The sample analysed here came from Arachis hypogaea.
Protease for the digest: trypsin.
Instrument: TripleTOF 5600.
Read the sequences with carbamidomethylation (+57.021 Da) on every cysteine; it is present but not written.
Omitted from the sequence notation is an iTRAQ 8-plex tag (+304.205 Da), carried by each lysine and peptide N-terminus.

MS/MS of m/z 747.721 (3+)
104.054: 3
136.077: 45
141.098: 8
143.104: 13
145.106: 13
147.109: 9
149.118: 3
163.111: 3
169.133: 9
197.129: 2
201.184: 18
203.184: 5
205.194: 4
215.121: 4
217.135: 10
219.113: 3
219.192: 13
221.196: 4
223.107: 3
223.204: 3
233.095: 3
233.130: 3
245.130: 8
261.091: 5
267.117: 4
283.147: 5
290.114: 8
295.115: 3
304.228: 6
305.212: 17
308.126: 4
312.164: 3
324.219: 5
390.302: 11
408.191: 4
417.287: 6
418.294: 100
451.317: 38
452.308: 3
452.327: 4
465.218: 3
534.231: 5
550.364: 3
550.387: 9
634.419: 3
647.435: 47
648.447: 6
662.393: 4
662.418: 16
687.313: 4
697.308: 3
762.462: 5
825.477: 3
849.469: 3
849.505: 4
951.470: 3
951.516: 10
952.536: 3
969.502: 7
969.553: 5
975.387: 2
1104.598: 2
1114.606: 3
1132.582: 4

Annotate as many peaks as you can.
451.317 y1+ +K | 550.387 y2+ +V | 647.435 y3+ +P | 324.219 y3++ | 762.462 y4+ +D | 849.505 y5+ +S | 418.294 b1+ +I | 662.418 b3+ +PF | 825.477 b4+ +Y | 969.553 b6+ +GS | 1132.582 b7+ +Y | 951.516 b6-H2O+ | 1114.606 b7-H2O+ | 390.302 a1+ | 634.419 a3+ | 1104.598 a7+ | 169.133 int(PV-CO) | 197.129 int(PV) | 233.095 int(ME-CO) | 261.091 int(ME) | 408.191 int(PFY) | 104.054 imm. M | 136.077 imm. Y | 305.212 tag ion

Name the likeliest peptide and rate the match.
IPFYGSYMESDPVK (confident)

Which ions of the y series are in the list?
y1, y2, y3, y4 and y5.